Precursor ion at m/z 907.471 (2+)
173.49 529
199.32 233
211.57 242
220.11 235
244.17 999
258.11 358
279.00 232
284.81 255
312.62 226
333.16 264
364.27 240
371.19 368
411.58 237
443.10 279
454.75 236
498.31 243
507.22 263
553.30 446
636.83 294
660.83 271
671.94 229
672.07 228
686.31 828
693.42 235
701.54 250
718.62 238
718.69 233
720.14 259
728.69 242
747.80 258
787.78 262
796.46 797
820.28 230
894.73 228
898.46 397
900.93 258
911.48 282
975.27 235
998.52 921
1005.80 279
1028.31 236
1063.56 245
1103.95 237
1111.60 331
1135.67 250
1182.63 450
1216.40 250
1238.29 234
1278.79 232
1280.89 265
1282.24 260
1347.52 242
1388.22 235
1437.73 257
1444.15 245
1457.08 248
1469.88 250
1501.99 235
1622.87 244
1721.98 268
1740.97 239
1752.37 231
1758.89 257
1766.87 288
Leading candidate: QELFNALSDPALGVDPK
Match confidence: very high
Modified residues: none | Share of listed intensity explained: 34% | Bond coverage: 8 of 16 | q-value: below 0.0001 | Protein match: Uncharacterized protein (CHLRE_17g705000v5, A8IPQ9) | Position in protein: 568-584 | Taxon: Chlamydomonas reinhardtii | Neutral mass: 1812.927 Da | Order not shown by the fragments: Q1-E2, F4-N5, P10-D15, P16-K17
Fragment annotation: 244.17 [y(2)]; 258.11 [b(2)]; 333.16 [internal FNA]; 371.19 [b(3)]; 553.30 [internal PALGVD]; 686.31 [b(6)-NH3]; 796.46 [y(8)]; 898.46 [precursor-H2O++]; 911.48 [y(9)]; 998.52 [y(10)]; 1111.60 [y(11)]; 1182.63 [y(12)]; 1437.73 [b(14)-H2O]

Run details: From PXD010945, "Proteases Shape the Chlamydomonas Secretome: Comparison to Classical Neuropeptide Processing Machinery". Biological source: Chlamydomonas reinhardtii. Experimental condition: material: soluble secretome of mating gametes; extract: SDS-PAGE gel slice, tryptic digest. Peptides were generated by digestion with trypsin. Mass spectrometer: Orbitrap Fusion.